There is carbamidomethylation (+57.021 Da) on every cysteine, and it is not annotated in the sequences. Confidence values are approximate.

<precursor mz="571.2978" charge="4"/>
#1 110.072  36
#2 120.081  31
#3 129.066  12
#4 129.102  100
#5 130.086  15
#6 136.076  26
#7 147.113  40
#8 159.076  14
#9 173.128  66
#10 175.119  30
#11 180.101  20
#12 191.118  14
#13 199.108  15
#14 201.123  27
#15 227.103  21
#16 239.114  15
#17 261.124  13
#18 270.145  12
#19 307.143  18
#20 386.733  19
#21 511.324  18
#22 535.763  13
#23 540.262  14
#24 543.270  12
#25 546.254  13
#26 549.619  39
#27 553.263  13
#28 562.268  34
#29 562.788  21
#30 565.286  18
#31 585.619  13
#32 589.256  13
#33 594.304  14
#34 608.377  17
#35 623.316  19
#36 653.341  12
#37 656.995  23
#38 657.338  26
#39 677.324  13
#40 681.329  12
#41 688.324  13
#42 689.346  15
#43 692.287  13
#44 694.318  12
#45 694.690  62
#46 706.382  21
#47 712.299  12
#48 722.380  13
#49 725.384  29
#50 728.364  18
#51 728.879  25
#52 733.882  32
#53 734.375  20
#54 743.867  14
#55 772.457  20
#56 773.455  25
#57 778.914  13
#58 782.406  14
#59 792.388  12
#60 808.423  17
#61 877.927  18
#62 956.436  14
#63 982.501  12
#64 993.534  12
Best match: TVLTIHQRTHTGEKPFECK
Estimated confidence: 90%
Next best: nothing close
Modifications: only the fixed ones | Molecular formula: C99H160N30O30S | Calculated monoisotopic mass: 2281.1637 Da | Mass error: -0.7 ppm
Annotation:
y(1)	147.113
y(2)	307.143
y(14)++	877.927
y(14)+++	585.619
y(15)+++	623.316
y(16)+++	656.995
y(17)+++	694.690
b(2)	201.123
y(1)-H2O	129.102
y(1)-NH3	130.086
b(13)-H2O++	728.879
a(2)	173.128
H immonium	110.072
F immonium	120.081

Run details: Sample conditions: run type: standard. The data were collected using HCD fragmentation. The sample consists of synthetic peptides.